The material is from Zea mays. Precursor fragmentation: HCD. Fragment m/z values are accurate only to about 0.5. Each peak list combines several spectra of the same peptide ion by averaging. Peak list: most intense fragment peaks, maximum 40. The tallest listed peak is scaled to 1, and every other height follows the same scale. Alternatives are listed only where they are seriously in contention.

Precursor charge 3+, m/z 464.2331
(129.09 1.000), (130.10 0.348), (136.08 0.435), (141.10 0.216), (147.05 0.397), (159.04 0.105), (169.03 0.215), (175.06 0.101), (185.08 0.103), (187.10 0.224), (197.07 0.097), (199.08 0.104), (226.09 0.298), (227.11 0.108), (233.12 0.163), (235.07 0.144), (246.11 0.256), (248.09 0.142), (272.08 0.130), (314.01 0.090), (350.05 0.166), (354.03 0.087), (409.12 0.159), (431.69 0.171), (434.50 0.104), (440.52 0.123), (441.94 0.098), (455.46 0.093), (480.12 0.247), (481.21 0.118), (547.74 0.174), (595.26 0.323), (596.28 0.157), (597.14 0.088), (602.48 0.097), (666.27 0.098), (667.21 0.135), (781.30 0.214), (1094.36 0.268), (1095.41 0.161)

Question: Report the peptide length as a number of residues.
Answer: 13 amino acid residues.

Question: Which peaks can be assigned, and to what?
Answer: 147.05: y1 +K; 246.11: y2 +V; 409.12: y3 +Y; 480.12: y4 +A; 595.26: y5 +D; 781.30: y7 +GE; 1094.36: y10 +PSE; 547.74: y10++; 440.52: y12+++ +PK; 169.03: b2 +AP; 667.21: b7; 129.09: y1-H2O; 141.10: a2; 136.08: imm Y; 596.28: y5 isotope; 1095.41: y10 isotope

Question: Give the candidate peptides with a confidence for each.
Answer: APKPSEGEDAYVK
Assignment confidence: high, 99%